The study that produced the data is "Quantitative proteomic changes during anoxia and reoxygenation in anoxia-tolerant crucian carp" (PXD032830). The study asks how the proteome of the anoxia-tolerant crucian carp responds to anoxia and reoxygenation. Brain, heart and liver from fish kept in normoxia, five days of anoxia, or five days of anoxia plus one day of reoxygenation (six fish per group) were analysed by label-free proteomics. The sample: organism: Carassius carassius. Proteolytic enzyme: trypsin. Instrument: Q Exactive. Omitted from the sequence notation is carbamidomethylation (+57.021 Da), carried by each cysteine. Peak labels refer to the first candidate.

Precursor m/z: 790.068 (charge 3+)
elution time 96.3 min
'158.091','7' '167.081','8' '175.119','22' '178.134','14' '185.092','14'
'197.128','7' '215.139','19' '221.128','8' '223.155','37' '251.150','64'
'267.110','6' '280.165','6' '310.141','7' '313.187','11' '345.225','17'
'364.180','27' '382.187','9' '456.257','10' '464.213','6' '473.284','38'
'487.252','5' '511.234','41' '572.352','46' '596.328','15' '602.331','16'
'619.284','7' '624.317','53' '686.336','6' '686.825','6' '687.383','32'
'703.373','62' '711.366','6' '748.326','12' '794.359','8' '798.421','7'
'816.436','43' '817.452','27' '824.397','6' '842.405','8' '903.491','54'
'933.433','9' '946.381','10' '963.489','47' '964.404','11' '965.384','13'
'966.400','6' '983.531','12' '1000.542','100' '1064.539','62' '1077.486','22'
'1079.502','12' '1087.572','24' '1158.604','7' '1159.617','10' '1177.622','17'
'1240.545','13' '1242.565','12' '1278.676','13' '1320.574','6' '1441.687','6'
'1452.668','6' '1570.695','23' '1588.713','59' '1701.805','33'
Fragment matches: y1-NH3 158.091; y1 175.119; a2 215.139; y3 345.225; y4-NH3 456.257; y4 473.284; internal KDDK 487.252; y5 572.352; y6 687.383; b6-H2O 711.366; b7-H2O 842.405; y8 963.489; y9 1064.539; y10-H2O 1159.617; y10 1177.622; y11 1278.676
Putative peptide: EIKDDKMVMTLTFEDVQAVR
P(correct): 99%
Not ruled out: none
Formula: C102H170N26O34S2
Explained intensity: 27%
Cleavages seen: 9 of 19